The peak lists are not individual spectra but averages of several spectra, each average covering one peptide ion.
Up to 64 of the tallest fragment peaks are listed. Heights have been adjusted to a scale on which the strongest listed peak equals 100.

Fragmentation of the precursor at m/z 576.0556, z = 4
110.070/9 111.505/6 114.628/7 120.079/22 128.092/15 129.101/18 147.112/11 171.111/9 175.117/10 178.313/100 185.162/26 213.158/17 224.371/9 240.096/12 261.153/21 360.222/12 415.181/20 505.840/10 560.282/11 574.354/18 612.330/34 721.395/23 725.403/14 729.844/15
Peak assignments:
129.101 → y1-H2O
147.112 → y1
185.162 → a2
213.158 → b2
261.153 → y2
360.222 → y3
415.181 → PTTD internal
574.354 → y5
612.330 → b6
ID: VLAEQALAQPTTDELM(+15.99)TLVNK
Chance of being right: 0.90
PTMs: oxidation on M16 | Chemical formula: C99H169N25O35S | Calculated mass: 2300.1934 Da | Share of listed intensity explained: 40% | Backbone bonds with an ion: 6 of 20 | Order taken from the database: V1-L2, A3-A6, L7-M16, T17-L18

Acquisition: The sample material stems from Escherichia coli. Fragmentation used: HCD.